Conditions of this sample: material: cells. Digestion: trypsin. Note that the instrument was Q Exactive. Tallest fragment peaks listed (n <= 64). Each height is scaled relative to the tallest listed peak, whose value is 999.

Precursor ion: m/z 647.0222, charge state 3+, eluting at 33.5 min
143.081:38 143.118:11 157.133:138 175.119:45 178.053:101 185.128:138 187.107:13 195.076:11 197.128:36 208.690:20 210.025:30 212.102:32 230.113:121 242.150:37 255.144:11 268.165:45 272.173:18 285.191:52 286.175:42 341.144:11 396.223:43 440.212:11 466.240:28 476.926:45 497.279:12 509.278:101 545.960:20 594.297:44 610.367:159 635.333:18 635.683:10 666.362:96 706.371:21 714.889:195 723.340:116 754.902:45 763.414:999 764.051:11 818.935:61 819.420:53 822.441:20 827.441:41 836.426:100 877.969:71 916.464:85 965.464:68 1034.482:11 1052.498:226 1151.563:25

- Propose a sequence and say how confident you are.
  ALTQPPPQQRPDLPQPR (0.99)

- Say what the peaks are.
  {"a2": 157.133, "y1": 175.119, "b2": 185.128, "int(TQ-H2O)": 212.102, "int(TQ)": 230.113, "y2-NH3": 255.144, "b3-H2O": 268.165, "y2": 272.173, "b3": 286.175, "b4-H2O": 396.223, "y4": 497.279, "y5": 610.367, "y11^2+": 666.362, "y12-NH3^2+": 706.371, "y12^2+": 714.889, "y13-NH3^2+": 754.902, "y13^2+": 763.414, "y14-NH3^2+": 818.935, "y7": 822.441, "y14^2+": 827.441, "y15^2+": 877.969}
Probable co-eluting peptide: AAVSEIEQYQR/2 at m/z 647.33, with b2 143.081, b3 242.150, y3 466.240, y4 594.297, y5 723.340, y6 836.426, y7 965.464, y8 1052.498, y9 1151.563